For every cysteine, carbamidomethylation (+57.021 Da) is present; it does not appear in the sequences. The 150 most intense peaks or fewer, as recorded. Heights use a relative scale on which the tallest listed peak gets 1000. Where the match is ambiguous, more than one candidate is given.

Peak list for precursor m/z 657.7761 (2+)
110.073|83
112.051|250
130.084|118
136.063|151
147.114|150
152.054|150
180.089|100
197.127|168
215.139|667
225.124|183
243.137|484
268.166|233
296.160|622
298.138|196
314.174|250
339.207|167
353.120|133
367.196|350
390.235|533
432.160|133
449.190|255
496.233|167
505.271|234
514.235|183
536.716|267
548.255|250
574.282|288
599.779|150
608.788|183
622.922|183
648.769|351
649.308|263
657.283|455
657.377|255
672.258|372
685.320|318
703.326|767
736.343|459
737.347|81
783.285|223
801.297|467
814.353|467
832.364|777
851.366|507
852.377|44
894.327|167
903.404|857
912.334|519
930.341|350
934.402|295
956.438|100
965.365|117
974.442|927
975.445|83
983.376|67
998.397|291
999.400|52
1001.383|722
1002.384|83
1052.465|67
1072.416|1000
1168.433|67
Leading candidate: ELAAEES(ph)DGSVK, probability 0.95
Modifications: phosphorylation on S7; Cleavages seen: 8 of 11; Precursor neutral mass: 1313.538 Da
Labelled peaks:
147.114 → y1
390.235 → y4
505.271 → y5
672.258 → y6
801.297 → y7
930.341 → y8
1001.383 → y9
1072.416 → y10
536.716 → y10 2+
243.137 → b2
314.174 → b3
1168.433 → b11
574.282 → y6-H3PO4
703.326 → y7-H3PO4
783.285 → y7-H2O
832.364 → y8-H3PO4
912.334 → y8-H2O
903.404 → y9-H3PO4
983.376 → y9-H2O
974.442 → y10-H3PO4
225.124 → b2-H2O
296.160 → b3-H2O
367.196 → b4-H2O
496.233 → b5-H2O
215.139 → a2
608.788 → precursor-H3PO4 2+
648.769 → precursor-H2O 2+
975.445 → y10-H3PO4 isotope
1002.384 → y9 isotope
Likely also present: DSIM(ox)DSTVNCR [z=2] - y3 449.190, y5 649.308, y6 736.343, y7 851.366, y8 998.397

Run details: The sample comes from Arabidopsis thaliana. Phosphopeptide-enriched protein digests from Arabidopsis plants analysed by LC-MS/MS on a TripleTOF 5600. Digested with trypsin. Data acquired on TripleTOF 5600.